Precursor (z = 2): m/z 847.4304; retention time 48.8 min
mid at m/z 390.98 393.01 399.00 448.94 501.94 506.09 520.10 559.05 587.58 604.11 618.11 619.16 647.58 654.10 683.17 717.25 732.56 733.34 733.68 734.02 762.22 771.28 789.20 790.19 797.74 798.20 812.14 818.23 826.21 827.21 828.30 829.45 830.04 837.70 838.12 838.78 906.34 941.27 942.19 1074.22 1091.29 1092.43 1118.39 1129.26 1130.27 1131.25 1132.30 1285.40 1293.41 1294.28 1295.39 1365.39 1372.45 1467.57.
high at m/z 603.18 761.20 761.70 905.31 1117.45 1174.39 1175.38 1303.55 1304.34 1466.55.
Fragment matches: 390.98 b_3, 393.01 y_3, 506.09 y_4, 520.10 b_4, 587.58 y_11^2+, 603.18 y_5, 604.11 y_5 isotope, 717.25 y_6, 761.20 a_7, 771.28 b_7-H2O, 789.20 b_7, 790.19 b_7 isotope, 797.74 y_14^2+, 818.23 y_7, 905.31 y_8, 906.34 y_8 isotope, 1091.29 b_10, 1092.43 b_10 isotope, 1117.45 y_10, 1118.39 y_10 isotope, 1174.39 y_11, 1175.38 y_11 isotope, 1303.55 y_12, 1372.45 b_13, 1466.55 y_13, 1467.57 y_13 isotope
Best candidate: VKYEGPDSTNPLAFR
Match confidence: 0.99
Competing matches: nothing close
Chemical formula: C76H116N20O24
Calculated mass: 1692.8471 Da
Precursor error: -0.5 ppm
Share of listed intensity explained: 53%
Bonds covered: 12 of 14
Order taken from the database: P6-D7, F14-R15

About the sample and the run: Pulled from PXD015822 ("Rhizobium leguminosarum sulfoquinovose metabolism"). The sample comes from Rhizobium cf. leguminosarum. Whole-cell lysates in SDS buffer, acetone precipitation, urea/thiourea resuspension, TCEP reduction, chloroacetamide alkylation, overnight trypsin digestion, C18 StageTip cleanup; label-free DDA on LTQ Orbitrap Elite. Protease used: trypsin. Fragmentation by CID; spectra measured on LTQ Orbitrap Elite. Fragment m/z values are accurate only to about 0.5.